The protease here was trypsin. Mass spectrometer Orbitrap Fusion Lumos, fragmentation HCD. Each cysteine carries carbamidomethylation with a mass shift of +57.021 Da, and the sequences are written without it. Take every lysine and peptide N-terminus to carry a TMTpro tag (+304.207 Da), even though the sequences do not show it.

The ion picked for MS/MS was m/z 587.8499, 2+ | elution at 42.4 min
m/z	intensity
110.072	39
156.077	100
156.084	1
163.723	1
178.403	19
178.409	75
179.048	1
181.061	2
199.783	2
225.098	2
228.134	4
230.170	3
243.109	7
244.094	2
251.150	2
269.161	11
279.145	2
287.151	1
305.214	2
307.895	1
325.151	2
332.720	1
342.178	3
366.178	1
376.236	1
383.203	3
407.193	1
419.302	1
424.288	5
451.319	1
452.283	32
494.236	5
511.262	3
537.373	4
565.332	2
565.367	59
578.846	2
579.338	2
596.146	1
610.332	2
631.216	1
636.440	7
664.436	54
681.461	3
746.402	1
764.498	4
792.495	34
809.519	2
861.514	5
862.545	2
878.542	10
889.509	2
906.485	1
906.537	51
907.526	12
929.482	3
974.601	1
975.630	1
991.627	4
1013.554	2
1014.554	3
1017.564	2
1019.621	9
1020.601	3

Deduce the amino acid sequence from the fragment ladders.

Precursor neutral mass is 1173.685 Da (m/z 587.8499, charge state 2+).

y series read C-terminus first; origin at water plus a proton (19.018):
y1 156.077: +137.059 = H
y2 269.161: +113.084 = L/I
y3 383.203: +114.042 = N
y4 511.262: +128.059 = Q
y5 610.332: +99.070 = V
What is left from the last y ion to MH+: 564.36 = a mass that would fit F + L/I, after taking off the terminal +304.21

b series | from N-terminus | start H+ (1.007):
b1 452.283: +451.276 = F with the terminal +304.21
b2 565.367: +113.084 = L/I
b3 664.436: +99.069 = V
b4 792.495: +128.059 = Q
b5 906.537: +114.042 = N
b6 1019.621: +113.084 = L/I
MH+ - H2O - last b ion: 137.06 = H

Spectrum assigned to FLVQNIH (calc. 1173.683 Da). These steps cannot tell L from I.

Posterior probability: 99%
Ions assigned: 156.08: y1+; 269.16: y2+; 383.20: y3+; 511.26: y4+; 610.33: y5+; 452.28: b1+; 565.37: b2+; 664.44: b3+; 792.50: b4+; 906.54: b5+; 1019.62: b6+; 251.15: y2-H2O+; 366.18: y3-NH3+; 494.24: y4-NH3+; 889.51: b5-NH3+; 424.29: a1+; 537.37: a2+; 636.44: a3+; 764.50: a4+; 878.54: a5+; 991.63: a6+; 578.85: p-H2O++; 579.34: p-NH3++; 228.13: internal VQ; 243.11: internal QN; 342.18: internal VQN; 110.07: Imm-H; 305.21: whole tag